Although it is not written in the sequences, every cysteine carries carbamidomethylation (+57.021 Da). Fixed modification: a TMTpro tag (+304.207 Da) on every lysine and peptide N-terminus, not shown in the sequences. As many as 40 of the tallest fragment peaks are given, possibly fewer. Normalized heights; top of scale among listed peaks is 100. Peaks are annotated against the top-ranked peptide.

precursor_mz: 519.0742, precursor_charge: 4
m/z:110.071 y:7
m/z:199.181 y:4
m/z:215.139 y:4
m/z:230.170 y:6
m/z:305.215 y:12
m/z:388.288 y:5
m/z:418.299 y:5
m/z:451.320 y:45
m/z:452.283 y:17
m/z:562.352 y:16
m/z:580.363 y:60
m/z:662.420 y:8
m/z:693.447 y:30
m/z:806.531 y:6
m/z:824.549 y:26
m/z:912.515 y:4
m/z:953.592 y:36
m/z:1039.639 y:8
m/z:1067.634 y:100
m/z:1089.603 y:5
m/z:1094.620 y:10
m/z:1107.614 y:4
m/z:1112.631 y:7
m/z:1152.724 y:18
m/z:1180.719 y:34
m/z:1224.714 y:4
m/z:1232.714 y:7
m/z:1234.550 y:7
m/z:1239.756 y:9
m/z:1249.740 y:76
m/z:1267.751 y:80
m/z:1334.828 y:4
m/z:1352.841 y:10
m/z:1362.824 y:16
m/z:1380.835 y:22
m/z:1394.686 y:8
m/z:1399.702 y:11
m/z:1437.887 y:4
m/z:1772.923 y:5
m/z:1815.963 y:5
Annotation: 451.320 -> y(1) +K | 580.363 -> y(2) +E | 693.447 -> y(3) +L | 806.531 -> y(4) +L | 1249.740 -> y(8) | 824.549 -> b(2) +SK | 953.592 -> b(3) +E | 1067.634 -> b(4) +N | 1180.719 -> b(5) +I | 1267.751 -> b(6) +S | 1380.835 -> b(7) +L | 562.352 -> y(2)-H2O | 1232.714 -> y(8)-NH3 | 1362.824 -> b(7)-H2O | 1039.639 -> a(4) | 1152.724 -> a(5) | 1239.756 -> a(6) | 1352.841 -> a(7) | 305.215 -> whole tag
Assignment: SKENISLLEK
ID confidence: 0.99
Mods: only the fixed ones
Chemical formula: C74[13C]21H164N16[15N]6O27
Backbone bonds with an ion: 8 of 9
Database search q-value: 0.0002
Source protein: Early endosome antigen 1 (Eea1, A0A8I6AIN6)
Position in protein: 682-691
Species: Rattus norvegicus
Stretches of unproven order: S1-K2

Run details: In terms of species, the sample is from Rattus norvegicus. The sample: material: hippocampus; time: young adult (8 weeks old at start); tmt mix: ethanol gavage and water gavage rats; fraction: 10. Peptides were produced with trypsin as the protease. Instrument | Q Exactive HF.